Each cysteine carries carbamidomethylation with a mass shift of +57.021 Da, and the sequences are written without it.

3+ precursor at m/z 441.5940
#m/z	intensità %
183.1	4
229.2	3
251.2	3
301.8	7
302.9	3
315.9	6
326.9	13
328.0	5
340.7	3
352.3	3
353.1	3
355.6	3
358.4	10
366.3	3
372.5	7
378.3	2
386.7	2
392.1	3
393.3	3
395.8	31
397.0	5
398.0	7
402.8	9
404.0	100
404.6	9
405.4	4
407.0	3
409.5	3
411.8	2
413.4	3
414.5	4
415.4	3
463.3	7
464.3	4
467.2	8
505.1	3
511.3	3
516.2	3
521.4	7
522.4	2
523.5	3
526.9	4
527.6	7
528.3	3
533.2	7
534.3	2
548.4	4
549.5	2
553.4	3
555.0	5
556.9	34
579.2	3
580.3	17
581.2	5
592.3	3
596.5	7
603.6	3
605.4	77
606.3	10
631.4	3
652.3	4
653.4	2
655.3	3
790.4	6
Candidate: LPANHPLLTGQR(+6)
Chance of being right: 99%
Also possible: none
Mods: a heavy SILAC label on R12
Chemical formula: C52[13C]6H97N19O16
Calculated monoisotopic mass: 1321.7562 Da
Mass error: +3.0 ppm
Explained intensity: 56%
Bond coverage: 5 of 11
Protein: V-type proton ATPase catalytic subunit A (ATP6V1A, P38606)
Species: Homo sapiens
Measured neutral mass: 1321.760 Da
Residues the ladder does not order: A3-H5, P6-L7, T9-R12
Peak assignments: 404.0 y(11)+++, 605.4 y(11)++, 556.9 y(10)++, 395.8 y(7)++, 580.3 y(5)+, 467.2 y(4)+, 533.2 b(5)+, 790.4 y(7)+, 581.2 y(5)+ M+1, 183.1 a(2)+, 516.2 b(5)-NH3+, 534.3 b(5)+ M+1

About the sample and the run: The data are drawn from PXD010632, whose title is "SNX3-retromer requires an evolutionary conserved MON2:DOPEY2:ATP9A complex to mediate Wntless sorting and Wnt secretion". The sample comes from Homo sapiens. Experimental condition: strain: RPE-1; material: cell lysate; extract: GFP nanotrap immunoprecipitation; silac channels: GFP (light), GFP-SNX3 (medium), GFP-SNX12 (heavy). Enzymatic digestion was performed using trypsin. These are CID spectra acquired on LTQ Orbitrap Velos. Fragments were measured at unit resolution, so match them within 0.5 m/z.